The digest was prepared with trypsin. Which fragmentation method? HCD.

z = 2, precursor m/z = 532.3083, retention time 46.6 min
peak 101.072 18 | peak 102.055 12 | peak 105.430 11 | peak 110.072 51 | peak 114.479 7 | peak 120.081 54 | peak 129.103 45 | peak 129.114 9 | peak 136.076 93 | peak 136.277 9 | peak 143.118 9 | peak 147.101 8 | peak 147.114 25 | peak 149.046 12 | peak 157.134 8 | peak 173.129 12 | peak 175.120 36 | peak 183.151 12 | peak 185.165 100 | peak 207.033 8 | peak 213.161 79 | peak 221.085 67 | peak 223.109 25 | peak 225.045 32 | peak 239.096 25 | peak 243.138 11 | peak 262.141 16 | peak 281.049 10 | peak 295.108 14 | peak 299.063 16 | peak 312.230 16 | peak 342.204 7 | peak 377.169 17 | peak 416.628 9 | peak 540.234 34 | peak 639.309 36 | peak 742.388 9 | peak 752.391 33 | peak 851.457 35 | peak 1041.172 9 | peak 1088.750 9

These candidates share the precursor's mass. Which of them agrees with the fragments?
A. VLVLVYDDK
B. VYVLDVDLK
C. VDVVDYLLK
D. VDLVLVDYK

A
Matched b and y ions: 9 for A, 1 for B, 1 for C and 1 for D.

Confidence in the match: near certain
Peaks accounted for: y1 +K at 147.114; y2 +D at 262.141; y3 +D at 377.169; y4 +Y at 540.234; y5 +V at 639.309; y6 +L at 752.391; y7 +V at 851.457; b2 +VL at 213.161; b3 +V at 312.230; y1-H2O at 129.103; a2 at 185.165; immonium Y at 136.076